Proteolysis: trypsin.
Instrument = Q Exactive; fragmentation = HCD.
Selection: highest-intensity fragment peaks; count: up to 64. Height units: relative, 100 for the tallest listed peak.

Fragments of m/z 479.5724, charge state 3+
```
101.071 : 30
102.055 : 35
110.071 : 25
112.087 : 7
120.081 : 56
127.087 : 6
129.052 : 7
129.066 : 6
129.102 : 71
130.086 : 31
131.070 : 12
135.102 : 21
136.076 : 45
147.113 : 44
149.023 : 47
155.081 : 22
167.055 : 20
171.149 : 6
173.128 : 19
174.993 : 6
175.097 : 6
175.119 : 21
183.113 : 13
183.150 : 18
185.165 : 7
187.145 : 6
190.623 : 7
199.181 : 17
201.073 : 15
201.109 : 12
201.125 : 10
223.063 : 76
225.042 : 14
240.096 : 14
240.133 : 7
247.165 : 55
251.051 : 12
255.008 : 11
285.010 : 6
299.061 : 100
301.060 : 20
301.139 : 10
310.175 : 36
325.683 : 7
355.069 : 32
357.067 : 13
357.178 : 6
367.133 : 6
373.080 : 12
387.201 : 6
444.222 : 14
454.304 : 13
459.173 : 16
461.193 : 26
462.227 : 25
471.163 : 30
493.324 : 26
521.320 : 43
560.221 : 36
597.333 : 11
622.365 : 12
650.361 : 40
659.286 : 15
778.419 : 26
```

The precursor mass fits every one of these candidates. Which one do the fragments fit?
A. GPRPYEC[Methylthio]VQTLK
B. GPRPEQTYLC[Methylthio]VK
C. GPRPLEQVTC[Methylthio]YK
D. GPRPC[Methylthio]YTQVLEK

GPRPLEQVTC[Methylthio]YK, labeled C.

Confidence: 99%
Assignments: {"imm. Q": 101.071, "imm. E": 102.055, "imm. R-NH3": 112.087, "a2": 127.087, "y1-H2O": 129.102, "y1-NH3": 130.086, "imm. Y": 136.076, "y1": 147.113, "b2": 155.081, "y2": 310.175, "b6(2+)": 325.683, "int EQV": 357.178, "y3": 459.173, "a5": 493.324, "b5": 521.320, "y4": 560.221, "a6": 622.365, "b6": 650.361, "y5": 659.286, "b7": 778.419}